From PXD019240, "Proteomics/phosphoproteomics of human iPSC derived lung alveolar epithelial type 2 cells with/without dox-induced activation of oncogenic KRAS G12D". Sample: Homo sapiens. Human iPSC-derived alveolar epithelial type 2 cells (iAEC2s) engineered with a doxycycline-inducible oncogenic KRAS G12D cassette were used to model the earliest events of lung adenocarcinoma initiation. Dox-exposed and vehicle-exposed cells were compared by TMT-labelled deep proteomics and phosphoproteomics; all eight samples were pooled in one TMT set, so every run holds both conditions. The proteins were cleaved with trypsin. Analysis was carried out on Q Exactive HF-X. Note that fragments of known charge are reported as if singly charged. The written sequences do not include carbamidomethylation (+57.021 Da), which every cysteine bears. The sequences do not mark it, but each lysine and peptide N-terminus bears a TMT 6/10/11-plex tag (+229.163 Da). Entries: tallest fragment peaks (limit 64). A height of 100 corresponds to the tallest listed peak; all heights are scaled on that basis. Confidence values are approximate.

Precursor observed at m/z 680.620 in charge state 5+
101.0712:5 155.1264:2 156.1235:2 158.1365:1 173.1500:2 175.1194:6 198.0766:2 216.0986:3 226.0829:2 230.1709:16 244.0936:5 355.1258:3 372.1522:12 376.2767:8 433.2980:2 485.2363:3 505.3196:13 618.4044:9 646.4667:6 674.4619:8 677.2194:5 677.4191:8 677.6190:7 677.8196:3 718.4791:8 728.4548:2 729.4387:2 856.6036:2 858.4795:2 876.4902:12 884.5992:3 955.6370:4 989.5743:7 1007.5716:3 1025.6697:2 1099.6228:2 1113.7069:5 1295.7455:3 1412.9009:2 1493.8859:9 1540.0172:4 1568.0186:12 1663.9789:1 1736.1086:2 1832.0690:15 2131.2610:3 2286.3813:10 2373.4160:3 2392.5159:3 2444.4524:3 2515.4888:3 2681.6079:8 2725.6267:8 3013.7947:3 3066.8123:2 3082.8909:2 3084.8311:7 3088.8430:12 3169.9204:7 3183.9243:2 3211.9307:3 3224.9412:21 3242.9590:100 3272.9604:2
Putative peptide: SKPLAASPKPAGLKESSDKVSR (0.99)
PTMs: only the fixed ones
Calculated mass: 3398.0635 Da
Matched intensity: 43%
Cleavages seen: 12 of 21
Source protein: Microtubule-associated protein 1B (MAP1B, P46821)
Protein's organism: Homo sapiens
Explained peaks: y1+ = 175.1194, whole tag = 230.1709, a2+ = 646.4667, b2+ = 674.4619, precursor-NH3^5 = 677.2194, precursor-NH3^5 13C = 677.4191, precursor-NH3^5 13C2 = 677.6190, precursor-NH3^5 13C3 = 677.8196, y4+ = 718.4791, a4+ = 856.6036, b4+ = 884.5992, b5+ = 955.6370, y7+ = 1007.5716, b7+ = 1113.7069, y9+ = 1493.8859, a9+ = 1540.0172, b9+ = 1568.0186, y11+ = 1663.9789, b11+ = 1736.1086, y13+ = 1832.0690, y15+ = 2286.3813, y16+ = 2373.4160, b15+ = 2392.5159, y17+ = 2444.4524, y18+ = 2515.4888, b18+ = 2681.6079, y20+ = 2725.6267, y21+ = 3082.8909, b21+ = 3224.9412